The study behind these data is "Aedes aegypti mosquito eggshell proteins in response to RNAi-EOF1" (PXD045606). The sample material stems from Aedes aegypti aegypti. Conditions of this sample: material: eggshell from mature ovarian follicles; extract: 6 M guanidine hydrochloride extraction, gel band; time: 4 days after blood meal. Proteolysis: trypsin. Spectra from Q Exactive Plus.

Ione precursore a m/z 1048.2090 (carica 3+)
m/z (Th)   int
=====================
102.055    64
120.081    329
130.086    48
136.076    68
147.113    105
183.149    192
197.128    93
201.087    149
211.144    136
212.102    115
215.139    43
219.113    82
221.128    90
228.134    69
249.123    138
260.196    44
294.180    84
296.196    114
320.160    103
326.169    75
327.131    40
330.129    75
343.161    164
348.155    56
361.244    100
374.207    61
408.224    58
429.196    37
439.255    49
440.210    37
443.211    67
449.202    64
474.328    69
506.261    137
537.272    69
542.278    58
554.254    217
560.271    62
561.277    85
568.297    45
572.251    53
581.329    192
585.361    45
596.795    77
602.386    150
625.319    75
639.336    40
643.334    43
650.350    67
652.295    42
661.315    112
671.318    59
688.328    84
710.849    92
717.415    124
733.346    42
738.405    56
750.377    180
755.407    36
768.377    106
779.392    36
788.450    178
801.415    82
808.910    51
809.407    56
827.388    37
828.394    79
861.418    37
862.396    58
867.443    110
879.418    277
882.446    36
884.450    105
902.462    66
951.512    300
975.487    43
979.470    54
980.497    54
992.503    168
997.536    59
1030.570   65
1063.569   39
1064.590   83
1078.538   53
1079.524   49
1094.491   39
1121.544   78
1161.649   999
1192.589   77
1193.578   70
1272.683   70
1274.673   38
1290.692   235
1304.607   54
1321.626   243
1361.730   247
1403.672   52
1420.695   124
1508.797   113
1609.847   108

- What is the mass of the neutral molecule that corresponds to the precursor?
  3141.605 Da = 3 × (m/z − 1.00728).

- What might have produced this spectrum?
  INDPNPVEIEAEVITFAEPIYADQLTIK
How sure: secure, 99%
Not ruled out: nothing close

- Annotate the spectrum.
  y10 (1161.649), immonium F (120.081), y8 (951.512), b8 (879.418), y12 (1361.730), b12 (1321.626), y11 (1290.692), b5 (554.254), y10++ (581.329), int PI-CO (183.149), b7 (750.377), y7 (788.450), b9 (992.503), b3 (343.161), y5 (602.386), int EA (201.087), int TF (249.123), int PI (211.144), b13 (1420.695), y6 (717.415), int PN (212.102), y13 (1508.797), y14 (1609.847), y1 (147.113), int TFA (320.160), y3 (361.244), int PV (197.128), int TF-CO (221.128), int PIYADQ (688.328), y9 (1064.590), int FA (219.113), b10 (1121.544), b11 (1192.589), int EAE (330.129), int PVE (326.169), y11-H2O (1272.683), b2 (228.134), y4 (474.328), immonium Y (136.076), int EIEA (443.211), int PNPVEI (650.350), int TFAE (449.202), immonium E (102.055), int PIYAD (560.271), int PIY (374.207), int PNPV (408.224), b8-NH3 (862.396), int FAE (348.155), b12-NH3 (1304.607), b13-NH3 (1403.672), int PVEI (439.255), y1-NH3 (130.086), int PVEIE (568.297), y5-NH3 (585.361), y2 (260.196), int IT (215.139), b7-NH3 (733.346), int PVEIEA (639.336), int NDP (327.131), int EAEV (429.196), b4 (440.210)

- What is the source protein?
  AAEL008829-PA (AaeL_AAEL008829, A0A1S4FKP5), residues 1459 to 1486.